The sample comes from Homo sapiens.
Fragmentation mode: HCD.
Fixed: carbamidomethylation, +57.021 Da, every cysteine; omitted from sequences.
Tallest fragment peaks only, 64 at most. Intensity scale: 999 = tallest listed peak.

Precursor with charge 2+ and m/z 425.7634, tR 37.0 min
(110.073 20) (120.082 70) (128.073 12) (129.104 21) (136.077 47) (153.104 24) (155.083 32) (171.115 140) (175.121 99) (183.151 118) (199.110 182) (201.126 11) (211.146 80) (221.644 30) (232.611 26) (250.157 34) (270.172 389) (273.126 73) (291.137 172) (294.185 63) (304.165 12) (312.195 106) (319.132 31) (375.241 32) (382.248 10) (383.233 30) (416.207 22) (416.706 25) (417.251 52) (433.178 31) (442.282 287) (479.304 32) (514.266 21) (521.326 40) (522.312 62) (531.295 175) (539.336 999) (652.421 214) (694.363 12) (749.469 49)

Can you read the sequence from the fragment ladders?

The precursor sits at m/z 425.7634 with charge 2+, so the neutral mass is 849.512 Da.

y ions: C-terminus first, starting mass water plus a proton (19.018):
y1 175.121: +156.103 = R
y ion 442.282: +267.161 = an open gap
y ion 539.336: +97.054 = P
y ion 652.421: +113.085 = L/I
y ion 749.469: +97.048 = P
Last y ion to whole peptide (MH+): 101.05 = T

b ions read from the N-terminal end; the starting point is a proton (1.007):
b2 199.110: +198.103 = perhaps P + T (order unknown)
b3 312.195: +113.085 = L/I

Together the steps give TPLP<267.161>R, with each open stretch written as its mass. Mass does not tell L from I, so L stands for either.

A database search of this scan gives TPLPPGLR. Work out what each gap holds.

PGL weighs 267.158, for the gap of 267.161.
The peptide's calculated mass is 849.507 Da.

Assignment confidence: 0.99
Assignments:
155.083 → internal PG
171.115 → a2
175.121 → y1
183.151 → internal PL-CO
199.110 → b2
211.146 → internal PL
221.644 → y4++
270.172 → y5++
294.185 → b3-H2O
312.195 → b3
375.241 → y7++
417.251 → prec-NH3++
442.282 → y4
522.312 → y5-NH3
539.336 → y5
652.421 → y6
749.469 → y7